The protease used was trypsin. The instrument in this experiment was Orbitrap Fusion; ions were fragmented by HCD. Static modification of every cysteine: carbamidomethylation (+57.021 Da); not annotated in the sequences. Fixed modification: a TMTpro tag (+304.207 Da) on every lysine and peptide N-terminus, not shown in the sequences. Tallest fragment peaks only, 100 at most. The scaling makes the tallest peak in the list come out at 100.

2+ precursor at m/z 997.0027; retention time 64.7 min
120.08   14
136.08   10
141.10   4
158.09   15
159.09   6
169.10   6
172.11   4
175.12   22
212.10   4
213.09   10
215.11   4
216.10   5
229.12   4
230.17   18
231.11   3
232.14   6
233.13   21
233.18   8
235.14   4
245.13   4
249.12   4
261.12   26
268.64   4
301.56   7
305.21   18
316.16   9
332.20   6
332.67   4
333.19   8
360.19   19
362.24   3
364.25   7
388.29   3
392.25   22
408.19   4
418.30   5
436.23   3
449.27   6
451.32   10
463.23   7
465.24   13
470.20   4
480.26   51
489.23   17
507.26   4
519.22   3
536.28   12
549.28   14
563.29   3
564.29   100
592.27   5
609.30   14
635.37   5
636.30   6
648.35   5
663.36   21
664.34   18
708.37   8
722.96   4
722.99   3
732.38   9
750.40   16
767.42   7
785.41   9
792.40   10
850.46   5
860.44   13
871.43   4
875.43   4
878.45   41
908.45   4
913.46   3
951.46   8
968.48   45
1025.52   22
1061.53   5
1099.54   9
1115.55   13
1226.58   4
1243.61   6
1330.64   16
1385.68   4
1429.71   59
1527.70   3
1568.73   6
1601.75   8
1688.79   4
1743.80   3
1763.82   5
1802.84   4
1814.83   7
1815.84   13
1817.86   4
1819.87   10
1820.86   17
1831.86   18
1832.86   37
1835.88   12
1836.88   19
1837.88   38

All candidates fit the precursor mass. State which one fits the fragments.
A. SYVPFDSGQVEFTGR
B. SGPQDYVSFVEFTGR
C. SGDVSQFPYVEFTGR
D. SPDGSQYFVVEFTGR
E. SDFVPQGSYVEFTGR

Candidate C. b and y ions that find a matching peak: 8 for A, 9 for B, 20 for C, 8 for D and 10 for E.

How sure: 99%
Fragment assignments: 120.08: imm(F) | 136.08: imm(Y) | 158.09: y1-NH3 | 175.12: y1 | 215.11: y2-NH3 | 216.10: internal SQ | 229.12: internal VE | 231.11: internal FT-H2O | 232.14: y2 | 233.13: internal PY-CO | 245.13: internal FP | 249.12: internal FT | 261.12: internal PY | 305.21: tag ion | 316.16: y3-NH3 | 333.19: y3 | 360.19: internal PYV | 364.25: a1 | 392.25: b1 | 408.19: internal FPY | 449.27: b2 | 463.23: y4-NH3 | 480.26: y4 | 489.23: internal PYVE | 507.26: internal FPYV | 549.28: y9-H2O 2+ | 564.29: b3 | 592.27: y5-NH3 | 609.30: y5 | 635.37: a4 | 636.30: internal PYVEF | 663.36: b4 | 708.37: y6 | 732.38: b5-H2O | 750.40: b5 | 850.46: a6 | 860.44: b6-H2O | 871.43: y7 | 878.45: b6 | 951.46: y8-NH3 | 968.48: y8 | 1025.52: b7 | 1115.55: y9 | 1226.58: y10-NH3 | 1243.61: y10 | 1330.64: y11 | 1429.71: y12 | 1527.70: y13-NH3 | 1601.75: y14